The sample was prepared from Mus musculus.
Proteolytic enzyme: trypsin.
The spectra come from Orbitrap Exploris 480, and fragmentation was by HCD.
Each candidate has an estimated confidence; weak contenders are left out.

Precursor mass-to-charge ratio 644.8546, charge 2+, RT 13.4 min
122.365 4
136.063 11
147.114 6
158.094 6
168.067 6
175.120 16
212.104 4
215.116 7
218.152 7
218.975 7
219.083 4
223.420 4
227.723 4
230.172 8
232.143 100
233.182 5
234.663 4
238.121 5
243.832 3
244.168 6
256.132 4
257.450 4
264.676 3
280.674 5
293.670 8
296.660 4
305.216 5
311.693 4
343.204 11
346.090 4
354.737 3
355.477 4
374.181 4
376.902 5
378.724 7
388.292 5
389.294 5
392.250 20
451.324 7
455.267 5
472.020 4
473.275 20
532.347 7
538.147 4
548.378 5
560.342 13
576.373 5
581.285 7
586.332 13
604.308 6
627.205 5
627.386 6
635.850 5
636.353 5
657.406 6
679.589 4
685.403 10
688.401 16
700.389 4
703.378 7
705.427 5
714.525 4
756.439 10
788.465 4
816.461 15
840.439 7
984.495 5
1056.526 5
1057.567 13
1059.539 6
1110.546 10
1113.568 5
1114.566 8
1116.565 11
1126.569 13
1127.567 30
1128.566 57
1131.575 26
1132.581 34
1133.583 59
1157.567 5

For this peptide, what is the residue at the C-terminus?
R (arginine).

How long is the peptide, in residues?
10 residues long.

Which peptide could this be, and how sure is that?
(tmtpro)-SGHVAVSDGR (prob. 99%)

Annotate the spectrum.
158.09 -> y(1)-NH3 | 175.12 -> y(1) | 215.12 -> y(2)-NH3 | 232.14 -> y(2) | 305.22 -> tag ion | 378.72 -> b(5) 2+ | 392.25 -> b(1) | 586.33 -> b(3) | 604.31 -> y(6) | 635.85 -> precursor-H2O 2+ | 636.35 -> precursor-H2O 2+ M+1 | 657.41 -> a(4) | 685.40 -> b(4) | 703.38 -> y(7) | 756.44 -> b(5) | 840.44 -> y(8) | 1057.57 -> b(8)